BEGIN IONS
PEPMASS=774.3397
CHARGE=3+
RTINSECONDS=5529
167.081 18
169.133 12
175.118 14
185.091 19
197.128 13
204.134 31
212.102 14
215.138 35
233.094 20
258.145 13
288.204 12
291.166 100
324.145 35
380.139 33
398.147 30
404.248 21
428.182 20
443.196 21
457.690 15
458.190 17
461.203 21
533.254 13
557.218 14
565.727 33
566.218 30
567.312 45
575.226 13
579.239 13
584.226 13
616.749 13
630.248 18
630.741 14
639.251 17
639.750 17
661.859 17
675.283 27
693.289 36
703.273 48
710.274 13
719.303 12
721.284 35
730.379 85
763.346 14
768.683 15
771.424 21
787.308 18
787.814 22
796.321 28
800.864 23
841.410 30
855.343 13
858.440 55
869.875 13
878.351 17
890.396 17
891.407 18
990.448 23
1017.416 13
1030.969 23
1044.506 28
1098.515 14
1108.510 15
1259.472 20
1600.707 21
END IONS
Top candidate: EMHWHPNTDEWQYYISGK
P(correct): 0.99
Lower-ranked matches: nothing close
Modified residues: none
Chemical formula: C106H141N27O31S
Theoretical neutral mass: 2320.0008 Da
Matched intensity: 68%
Backbone bonds with an ion: 11 of 17
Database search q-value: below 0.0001
Protein: OxdC1 (BATR1942_09125, A0ABM5LXZ9)
Residues: 277-294
Taxon: Bacillus atrophaeus
Residues whose order the peaks leave open: E1-M2, P6-E10, G17-K18
Assigned peaks:
291.166 → y3
730.379 → y6
858.440 → y7
703.273 → b5-H2O
567.312 → y5
693.289 → a5
324.145 → internal HW
721.284 → b5
380.139 → b3-H2O
565.727 → b9-H2O(2+)
204.134 → y2
566.218 → b4-H2O
841.410 → y7-NH3
398.147 → b3
1044.506 → y8
796.321 → b12(2+)
800.864 → y13(2+)
1030.969 → y16(2+)
787.814 → b12-NH3(2+)
404.248 → y4
461.203 → internal HWH
1600.707 → y13
1259.472 → b10-H2O
233.094 → a2
787.308 → b12-H2O(2+)
630.248 → b10-H2O(2+)
458.190 → b7-H2O(2+) M+1
639.750 → b10(2+) M+1
639.251 → b10(2+)
457.690 → b7-H2O(2+)
212.102 → internal PN
557.218 → internal PNTDE
630.741 → b10-NH3(2+)
584.226 → b4
258.145 → internal ISG

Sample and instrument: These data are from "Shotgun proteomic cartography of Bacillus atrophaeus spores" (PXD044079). The analysed material came from Bacillus atrophaeus ATCC 9372. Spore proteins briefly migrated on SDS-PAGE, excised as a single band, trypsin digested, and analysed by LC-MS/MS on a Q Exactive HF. Recorded for this sample: strain: ATCC 9372; material: spores; extract: SDS-PAGE single band, trypsin digest. Peptides were generated by digestion with trypsin. For these measurements the instrument was Q Exactive HF.